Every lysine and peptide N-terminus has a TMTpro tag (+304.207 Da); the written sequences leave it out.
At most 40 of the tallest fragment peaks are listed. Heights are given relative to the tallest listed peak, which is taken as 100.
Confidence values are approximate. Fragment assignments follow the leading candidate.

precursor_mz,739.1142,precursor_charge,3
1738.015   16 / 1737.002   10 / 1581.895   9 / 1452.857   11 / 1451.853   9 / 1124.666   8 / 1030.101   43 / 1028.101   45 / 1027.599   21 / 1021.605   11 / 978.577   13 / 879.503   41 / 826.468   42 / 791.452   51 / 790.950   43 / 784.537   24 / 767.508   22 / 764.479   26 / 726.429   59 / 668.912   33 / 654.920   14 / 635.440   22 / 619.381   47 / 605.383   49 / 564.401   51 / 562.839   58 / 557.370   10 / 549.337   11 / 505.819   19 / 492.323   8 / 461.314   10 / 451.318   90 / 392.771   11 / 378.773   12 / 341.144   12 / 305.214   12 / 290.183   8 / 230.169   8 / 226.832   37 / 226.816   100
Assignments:
451.318 → y1 +K
564.401 → y2 +I
635.440 → y3 +A
764.479 → y4 +E
879.503 → y5 +D
978.577 → y6 +V
461.314 → b1 +R
784.537 → b4 +LPI
392.771 → b4++
505.819 → b6++ +PE
1124.666 → b7 +N
562.839 → b7++
619.381 → b8++ +L
668.912 → b9++ +V
1451.853 → b10 +D
726.429 → b10++
790.950 → b11++ +E
826.468 → b12++ +A
1737.002 → y13-H2O
557.370 → b2-NH3
767.508 → b4-NH3
341.144 → internal PEN
305.214 → intact tag
791.452 → b11++ isotope
1452.857 → b10 isotope
1738.015 → y13-H2O isotope
Ranking:
1. RLPIPENLVDEAIK (prob. 0.99)
Chemical formula: C88[13C]14H173N21[15N]4O28 | Error: -1.1 ppm | Bond coverage: 10 of 13 | Protein: Type I restriction enzyme endonuclease subunit (hsdR, Q6MH63) | Residues: 65-78 | Taxon: Bdellovibrio bacteriovorus | Precursor neutral mass: 2214.321 Da | Residues whose order the peaks leave open: L2-I4, P5-E6

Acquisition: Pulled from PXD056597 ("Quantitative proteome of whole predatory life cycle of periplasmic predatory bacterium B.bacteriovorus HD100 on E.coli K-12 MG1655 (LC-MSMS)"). The specimen is from Bdellovibrio bacteriovorus HD100. Sample conditions: strain: HD100 and K-12 MG1655; material: cell pellet; genotype: wild type; medium: Ca/HEPES buffer. The digest was prepared with trypsin. Acquisition was done on Orbitrap Fusion Lumos.